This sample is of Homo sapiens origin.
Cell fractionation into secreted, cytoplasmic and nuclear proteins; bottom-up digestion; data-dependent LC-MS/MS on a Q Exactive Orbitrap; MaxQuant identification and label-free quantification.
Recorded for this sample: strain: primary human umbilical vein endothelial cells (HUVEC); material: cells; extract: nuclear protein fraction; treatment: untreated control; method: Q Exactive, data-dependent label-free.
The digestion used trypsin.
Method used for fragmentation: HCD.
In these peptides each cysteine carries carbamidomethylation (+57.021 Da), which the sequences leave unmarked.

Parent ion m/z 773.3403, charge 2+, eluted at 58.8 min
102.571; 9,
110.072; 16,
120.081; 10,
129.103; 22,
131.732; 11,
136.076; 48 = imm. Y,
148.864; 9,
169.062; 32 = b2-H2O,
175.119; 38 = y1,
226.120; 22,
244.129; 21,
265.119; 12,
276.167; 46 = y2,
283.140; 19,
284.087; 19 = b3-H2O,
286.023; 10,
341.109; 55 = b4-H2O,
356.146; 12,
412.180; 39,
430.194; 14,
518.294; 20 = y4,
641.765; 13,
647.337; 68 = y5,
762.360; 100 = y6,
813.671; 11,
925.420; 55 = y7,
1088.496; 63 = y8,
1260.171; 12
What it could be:
- EGDGVYYN[+0.9840]ELETR | 0.99
Modified residues: deamidation on N8 | Precursor error: +1.9 ppm | Matched intensity: 68% | Backbone bonds with an ion: 7 of 12 | Precursor neutral mass: 1544.666 Da